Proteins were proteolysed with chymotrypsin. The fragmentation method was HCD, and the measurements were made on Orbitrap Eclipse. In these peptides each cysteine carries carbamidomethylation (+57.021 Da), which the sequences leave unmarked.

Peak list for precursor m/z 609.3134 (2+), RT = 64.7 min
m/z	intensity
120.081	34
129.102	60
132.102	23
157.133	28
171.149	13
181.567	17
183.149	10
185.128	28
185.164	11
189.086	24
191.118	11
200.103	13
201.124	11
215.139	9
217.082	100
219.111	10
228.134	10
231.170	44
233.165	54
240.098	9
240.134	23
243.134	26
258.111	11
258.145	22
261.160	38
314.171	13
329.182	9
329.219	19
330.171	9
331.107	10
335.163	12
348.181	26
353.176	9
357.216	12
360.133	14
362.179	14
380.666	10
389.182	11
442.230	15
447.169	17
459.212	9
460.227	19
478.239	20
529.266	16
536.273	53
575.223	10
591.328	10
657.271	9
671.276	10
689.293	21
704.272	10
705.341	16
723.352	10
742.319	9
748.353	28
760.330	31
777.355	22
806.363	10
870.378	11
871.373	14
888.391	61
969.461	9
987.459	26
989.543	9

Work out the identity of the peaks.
[(132.102, "y1 +L"), (231.170, "y2 +V"), (185.128, "b2 +AL"), (314.171, "b3 +E"), (442.230, "b4 +Q"), (529.266, "b5 +S"), (689.293, "b6 +C"), (760.330, "b7 +A"), (888.391, "b8 +Q"), (987.459, "b9 +V"), (671.276, "b6-H2O"), (742.319, "b7-H2O"), (870.378, "b8-H2O"), (871.373, "b8-NH3"), (157.133, "a2"), (360.133, "CAQ internal"), (447.169, "QSCA internal")]

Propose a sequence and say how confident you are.
  ALEQSCAQVVL [0.99]